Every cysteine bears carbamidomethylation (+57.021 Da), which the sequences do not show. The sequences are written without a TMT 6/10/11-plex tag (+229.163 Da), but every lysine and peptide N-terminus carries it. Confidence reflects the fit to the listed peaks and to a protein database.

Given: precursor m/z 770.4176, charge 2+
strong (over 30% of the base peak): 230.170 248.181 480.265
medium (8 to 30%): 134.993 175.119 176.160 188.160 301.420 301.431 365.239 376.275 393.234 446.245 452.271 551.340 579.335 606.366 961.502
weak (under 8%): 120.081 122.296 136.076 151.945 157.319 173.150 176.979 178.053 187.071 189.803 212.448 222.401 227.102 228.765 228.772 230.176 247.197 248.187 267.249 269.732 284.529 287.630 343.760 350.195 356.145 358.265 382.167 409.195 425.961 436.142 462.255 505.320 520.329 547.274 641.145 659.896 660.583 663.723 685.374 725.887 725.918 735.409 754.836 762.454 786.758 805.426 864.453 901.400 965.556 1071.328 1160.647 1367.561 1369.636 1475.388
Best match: YSVPEETEK
ID confidence: confident, 99%
Calculated mass: 1538.8234 Da
Explained intensity: 51%
Bond coverage: 8 of 8
Protein's organism: Mus musculus
Precursor neutral mass: 1538.821 Da
Labelled peaks: 376.275 [y1] | 505.320 [y2] | 606.366 [y3] | 735.409 [y4] | 864.453 [y5] | 961.502 [y6] | 393.234 [b1] | 480.265 [b2] | 579.335 [b3] | 805.426 [b5] | 358.265 [y1-H2O] | 462.255 [b2-H2O] | 365.239 [a1] | 452.271 [a2] | 551.340 [a3] | 356.145 [int. PEE] | 136.076 [imm(Y)] | 230.170 [whole tag]

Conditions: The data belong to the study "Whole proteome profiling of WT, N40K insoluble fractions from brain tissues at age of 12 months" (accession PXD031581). Taxonomy: Mus musculus. Sample conditions: run type: fraction series; material: hippocampus; time: 12 months of age; extract: RIPA-insoluble fraction (8 M urea, 2% SDS); tmt mix: wild type and N40K transgenic; fraction: 30. Peptides were produced with trypsin as the protease. Instrument: Q Exactive HF, HCD.